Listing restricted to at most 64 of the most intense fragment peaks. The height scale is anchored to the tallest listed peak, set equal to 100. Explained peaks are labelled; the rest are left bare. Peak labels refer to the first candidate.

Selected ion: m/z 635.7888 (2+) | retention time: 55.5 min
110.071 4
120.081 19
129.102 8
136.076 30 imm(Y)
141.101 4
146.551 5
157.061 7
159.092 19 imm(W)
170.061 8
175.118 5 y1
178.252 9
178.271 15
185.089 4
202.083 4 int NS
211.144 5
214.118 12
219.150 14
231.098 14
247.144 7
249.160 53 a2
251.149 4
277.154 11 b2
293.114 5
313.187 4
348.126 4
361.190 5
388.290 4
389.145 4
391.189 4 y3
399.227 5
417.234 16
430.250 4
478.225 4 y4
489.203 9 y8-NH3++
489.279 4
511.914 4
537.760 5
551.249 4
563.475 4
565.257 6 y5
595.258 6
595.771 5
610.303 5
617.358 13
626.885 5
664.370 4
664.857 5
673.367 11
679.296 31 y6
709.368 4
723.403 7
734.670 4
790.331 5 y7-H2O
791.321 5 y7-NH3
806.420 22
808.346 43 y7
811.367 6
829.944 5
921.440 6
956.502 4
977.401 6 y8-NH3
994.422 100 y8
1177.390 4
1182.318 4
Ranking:
1. YIWENSSSER - 99%
PTMs: none | Mass error: +0.4 ppm | Intensity explained: 51% | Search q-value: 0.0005 | From protein: Small ribosomal subunit protein mS35 (MRPS35, P82673)

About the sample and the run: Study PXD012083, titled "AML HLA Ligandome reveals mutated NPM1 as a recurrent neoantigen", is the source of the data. Taxon: Homo sapiens. Recorded for this sample: clinical group: acute myeloid leukemia; extract: HLA-bound peptides (immunoprecipitation). The spectra come from peptides that were not subjected to protease digestion. For these spectra the fragmentation method was HCD.